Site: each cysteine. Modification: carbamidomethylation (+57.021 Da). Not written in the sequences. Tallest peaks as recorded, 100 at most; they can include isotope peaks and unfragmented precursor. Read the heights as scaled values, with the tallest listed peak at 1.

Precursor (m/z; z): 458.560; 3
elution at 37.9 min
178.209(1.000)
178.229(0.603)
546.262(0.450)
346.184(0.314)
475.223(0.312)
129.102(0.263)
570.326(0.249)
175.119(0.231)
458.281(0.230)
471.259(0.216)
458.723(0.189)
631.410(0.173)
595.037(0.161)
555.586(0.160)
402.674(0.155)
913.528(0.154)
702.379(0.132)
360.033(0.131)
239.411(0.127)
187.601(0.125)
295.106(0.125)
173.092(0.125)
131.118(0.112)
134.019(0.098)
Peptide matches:
1. K(+114.04)EVVEEAENGR, probability 0.99
Modified residues: a diglycine remnant of ubiquitin on K1
Formula: C55H92N18O23
Matched intensity: 33%
Cleavages seen: 6 of 10
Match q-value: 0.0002
Observed mass: 1372.658 Da
Order taken from the database: K1-V3, N9-G10
Marked peaks: 175.119 -> y1 | 346.184 -> y3 | 402.674 -> y7^2+ | 471.259 -> b3 | 475.223 -> y4 | 546.262 -> y5 | 570.326 -> b4

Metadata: Biological source: Homo sapiens. Recorded for this sample: strain: HEK293T; material: cells; extract: K-ε-GG ubiquitin remnant peptide enrichment. Digestion of the proteins employed trypsin. Data were collected with HCD fragmentation on Orbitrap Fusion Lumos.